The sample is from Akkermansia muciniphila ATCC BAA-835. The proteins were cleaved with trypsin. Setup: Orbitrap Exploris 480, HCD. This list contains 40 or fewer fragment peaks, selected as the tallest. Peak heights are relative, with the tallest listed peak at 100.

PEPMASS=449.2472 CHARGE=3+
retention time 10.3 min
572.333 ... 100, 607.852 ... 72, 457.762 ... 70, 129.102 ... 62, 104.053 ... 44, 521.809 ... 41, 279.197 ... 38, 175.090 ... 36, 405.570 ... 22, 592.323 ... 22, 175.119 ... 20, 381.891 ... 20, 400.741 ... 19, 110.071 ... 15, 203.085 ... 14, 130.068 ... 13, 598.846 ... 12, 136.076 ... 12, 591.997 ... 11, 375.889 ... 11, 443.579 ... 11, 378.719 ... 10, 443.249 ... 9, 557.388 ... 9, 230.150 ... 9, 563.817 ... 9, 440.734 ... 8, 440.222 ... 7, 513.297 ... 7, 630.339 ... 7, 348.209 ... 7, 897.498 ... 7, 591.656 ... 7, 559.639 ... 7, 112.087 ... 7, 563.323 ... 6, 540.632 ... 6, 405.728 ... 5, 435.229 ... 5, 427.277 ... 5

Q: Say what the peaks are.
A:
y10++: 572.333
y11++: 607.852
y8++: 457.762
imm. M: 104.053
y9++: 521.809
y4++: 279.197
a2: 175.090
y11+++: 405.570
y1: 175.119
y10+++: 381.891
y7++: 400.741
b2: 203.085
y11-H2O++: 598.846
p-NH3+++: 443.579
p-H2O+++: 443.249
y4: 557.388
internal-TK: 230.150
y10-NH3++: 563.817
y9-NH3++: 513.297
y9+++: 348.209
imm. R-NH3: 112.087
y10-H2O++: 563.323
y3-NH3: 427.277

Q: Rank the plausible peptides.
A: MATKNGADIIRR
Assignment confidence: strong